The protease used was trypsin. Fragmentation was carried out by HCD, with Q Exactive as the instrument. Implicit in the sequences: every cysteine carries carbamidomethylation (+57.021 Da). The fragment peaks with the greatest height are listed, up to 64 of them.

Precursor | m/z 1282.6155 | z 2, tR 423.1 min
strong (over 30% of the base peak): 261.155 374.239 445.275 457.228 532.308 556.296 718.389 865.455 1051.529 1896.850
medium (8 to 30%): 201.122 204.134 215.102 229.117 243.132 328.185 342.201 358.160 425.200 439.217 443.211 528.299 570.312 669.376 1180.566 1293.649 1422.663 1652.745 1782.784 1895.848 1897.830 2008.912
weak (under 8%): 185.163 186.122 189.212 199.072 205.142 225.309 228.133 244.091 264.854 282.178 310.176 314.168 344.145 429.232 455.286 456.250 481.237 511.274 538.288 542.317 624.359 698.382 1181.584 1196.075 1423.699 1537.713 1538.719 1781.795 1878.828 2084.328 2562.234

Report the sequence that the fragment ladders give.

The uncharged mass of the precursor at m/z 1282.6155 (2+) is 2563.216 Da.

The y series goes from the C-terminus, and its starting value is water plus a proton (19.018):
y2 204.134: +185.116 = a mass that would fit G + K
y3 261.155: +57.021 = G
y4 374.239: +113.084 = L/I
y5 445.275: +71.036 = A
y6 532.308: +87.033 = S
y7 718.389: +186.081 = W
y8 865.455: +147.066 = F
y9 1051.529: +186.074 = W
y10 1180.566: +129.037 = E
y11 1293.649: +113.083 = L/I
y13 1537.713: +244.064 = a mass that would fit D + E
y14 1652.745: +115.032 = D
y15 1781.795: +129.050 = E
y16 1895.848: +114.053 = N
y17 2008.912: +113.064 = L/I
Beyond the last y ion, up to the whole peptide (MH+): 555.31 = a gap of unknown composition

With a proton (1.007) as the starting point, the b ladder from the N-terminus reads:
b2 215.102: +214.095 = a mass that would fit D + V
b3 328.185: +113.083 = L/I
b4 457.228: +129.043 = E
b5 556.296: +99.068 = V
b6 669.376: +113.080 = L/I

Putting the steps together: <gap 214.095>LEVLNED<gap 244.064>LEWFWSALG<gap 185.116>. This is not a full sequence. Mass does not tell L from I, so L stands for either.

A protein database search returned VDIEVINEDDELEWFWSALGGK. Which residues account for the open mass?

- VD: calculated 214.095, observed 214.095
- DE: calculated 244.070, observed 244.064
- GK: calculated 185.116, observed 185.116
Total: 2563.212 Da calculated, 2563.216 Da from the precursor.

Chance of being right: 99%
Fragment annotation:
ion	m/z
b4	457.228
y3	261.155
y6	532.308
b5	556.296
y8	865.455
y7	718.389
y16 isotope	1896.850
y9	1051.529
y5	445.275
y4	374.239
DIE internal	358.160
b3	328.185
IEV internal	342.201
IE internal	243.132
y16	1895.848
y17	2008.912
y14	1652.745
a5	528.299
DI internal	229.117
b2	215.102
b4-H2O	439.217
y11	1293.649
DI-CO internal	201.122
y10	1180.566
y15 isotope	1782.784
b6	669.376
y2	204.134
y15	1781.795
y16-NH3	1878.828
y13 isotope	1538.719
a4	429.232
b5-H2O	538.288
NE internal	244.091
IN internal	228.133
y13	1537.713
y2-H2O	186.122
IEVI internal	455.286
b3-H2O	310.176